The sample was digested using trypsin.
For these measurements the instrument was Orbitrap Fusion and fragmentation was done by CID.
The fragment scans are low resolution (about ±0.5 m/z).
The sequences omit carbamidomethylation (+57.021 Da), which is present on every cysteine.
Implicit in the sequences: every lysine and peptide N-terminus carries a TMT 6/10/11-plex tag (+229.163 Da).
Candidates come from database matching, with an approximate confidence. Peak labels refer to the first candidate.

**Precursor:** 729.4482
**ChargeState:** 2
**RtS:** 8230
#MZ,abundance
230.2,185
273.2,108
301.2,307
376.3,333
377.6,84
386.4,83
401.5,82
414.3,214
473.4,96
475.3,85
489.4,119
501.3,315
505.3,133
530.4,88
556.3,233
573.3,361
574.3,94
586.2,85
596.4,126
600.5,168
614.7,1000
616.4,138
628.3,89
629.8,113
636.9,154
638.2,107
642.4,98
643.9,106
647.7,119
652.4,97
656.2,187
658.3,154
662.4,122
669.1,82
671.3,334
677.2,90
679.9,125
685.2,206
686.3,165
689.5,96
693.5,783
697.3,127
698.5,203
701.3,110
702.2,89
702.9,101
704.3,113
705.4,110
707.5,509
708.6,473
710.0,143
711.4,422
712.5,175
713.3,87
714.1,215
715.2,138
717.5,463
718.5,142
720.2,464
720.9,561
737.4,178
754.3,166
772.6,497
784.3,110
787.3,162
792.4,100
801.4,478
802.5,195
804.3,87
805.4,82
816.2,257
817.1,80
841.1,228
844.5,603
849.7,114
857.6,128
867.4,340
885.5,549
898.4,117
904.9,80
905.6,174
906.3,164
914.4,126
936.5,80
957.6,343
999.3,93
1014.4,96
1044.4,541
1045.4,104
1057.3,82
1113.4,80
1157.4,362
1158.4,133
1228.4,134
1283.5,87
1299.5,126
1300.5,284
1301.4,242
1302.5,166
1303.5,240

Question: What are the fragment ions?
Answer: y5 (573.3), y7 +TI (787.3), y8 +G (844.5), y9 +L (957.6), y10 +S (1044.4), y11 +L (1157.4), b1 +A (301.2), b2 +L (414.3), b3 +S (501.3), b5 +LG (671.3), b6 +T (772.6), b7 +I (885.5), y5-NH3 (556.3), b4-H2O (596.4), a1 (273.2), a2 (386.4), a3 (473.4), precursor-H2O++ (720.2), y5 iso1 (574.3), y10 iso1 (1045.4), y11 iso1 (1158.4)

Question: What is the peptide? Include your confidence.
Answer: ALSLGTIPSLTR (99%)

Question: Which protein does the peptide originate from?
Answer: Transmembrane protein 201 (TMEM201, Q5SNT2), residues 452 to 463.

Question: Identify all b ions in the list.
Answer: b1, b2, b3, b5, b6 and b7.

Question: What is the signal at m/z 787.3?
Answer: m/z 787.3 is identified as y7, representing the last 7 residues (TIPSLTR), charge 1+.

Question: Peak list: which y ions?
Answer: y5, y7, y8, y9, y10 and y11.